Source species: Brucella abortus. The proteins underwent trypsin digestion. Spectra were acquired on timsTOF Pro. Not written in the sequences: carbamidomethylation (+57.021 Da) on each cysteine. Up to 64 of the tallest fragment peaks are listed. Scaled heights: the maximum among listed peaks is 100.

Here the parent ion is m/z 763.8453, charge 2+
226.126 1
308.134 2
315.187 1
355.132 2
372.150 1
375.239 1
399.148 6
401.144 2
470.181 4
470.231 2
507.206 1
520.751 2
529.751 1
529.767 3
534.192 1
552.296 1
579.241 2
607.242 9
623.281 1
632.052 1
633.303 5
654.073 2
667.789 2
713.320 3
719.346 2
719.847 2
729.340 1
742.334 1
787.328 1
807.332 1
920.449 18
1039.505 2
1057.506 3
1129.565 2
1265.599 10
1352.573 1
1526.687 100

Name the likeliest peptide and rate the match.
TCHAHPTMSETVR
Probability: 99%

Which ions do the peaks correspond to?
1526.687 = prec; 920.449 = y(8); 1265.599 = y(11); 607.242 = b(5); 399.148 = b(3); 633.303 = y(11)++; 470.181 = b(4); 1057.506 = y(9); 713.320 = y(12)++; 1039.505 = y(9)-H2O; 667.789 = b(12)-H2O++; 579.241 = a(5); 520.751 = y(9)-NH3++; 1352.573 = b(12); 787.328 = b(7)-H2O; 375.239 = y(3)

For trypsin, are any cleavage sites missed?
Missed cleavages: none.

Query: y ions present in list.
y3, y8, y9, y11 and y12.